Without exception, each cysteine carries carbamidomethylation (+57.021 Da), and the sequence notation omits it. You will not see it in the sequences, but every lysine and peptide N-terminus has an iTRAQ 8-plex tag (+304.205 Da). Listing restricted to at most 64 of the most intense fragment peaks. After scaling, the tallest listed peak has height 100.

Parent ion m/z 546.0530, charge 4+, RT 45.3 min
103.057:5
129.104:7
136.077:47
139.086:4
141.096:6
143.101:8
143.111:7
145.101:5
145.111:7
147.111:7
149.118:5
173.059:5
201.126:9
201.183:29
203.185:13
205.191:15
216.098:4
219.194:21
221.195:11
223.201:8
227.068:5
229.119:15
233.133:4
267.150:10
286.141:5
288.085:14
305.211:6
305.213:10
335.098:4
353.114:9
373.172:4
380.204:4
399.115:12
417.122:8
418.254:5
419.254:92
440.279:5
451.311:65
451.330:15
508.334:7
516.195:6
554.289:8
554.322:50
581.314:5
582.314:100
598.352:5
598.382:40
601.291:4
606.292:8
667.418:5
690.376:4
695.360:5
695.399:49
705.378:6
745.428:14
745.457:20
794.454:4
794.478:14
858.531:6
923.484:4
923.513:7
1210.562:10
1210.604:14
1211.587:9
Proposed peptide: NYIVEDGDIIFFK - 99%
Mods: only the fixed ones; Calculated mass: 2180.1979 Da; Precursor error: -6.9 ppm; Bond coverage: 10 of 12; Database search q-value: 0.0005; Measured neutral mass: 2180.183 Da; Order not fixed by the main ion series: D6-D8
Identified fragments: 136.077 is immonium Y; 229.119 is internal VE; 286.141 is internal GDI; 305.211 is whole tag; 417.122 is internal EDGD; 419.254 is b1; 451.311 is y1; 554.322 is a2; 582.314 is b2; 598.382 is y2; 667.418 is a3; 695.399 is b3; 745.457 is y3; 794.478 is b4; 858.531 is y4; 923.513 is b5; 1210.604 is b8

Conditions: The sample comes from Felis catus. enzyme=trypsin. Instrument = TripleTOF 5600.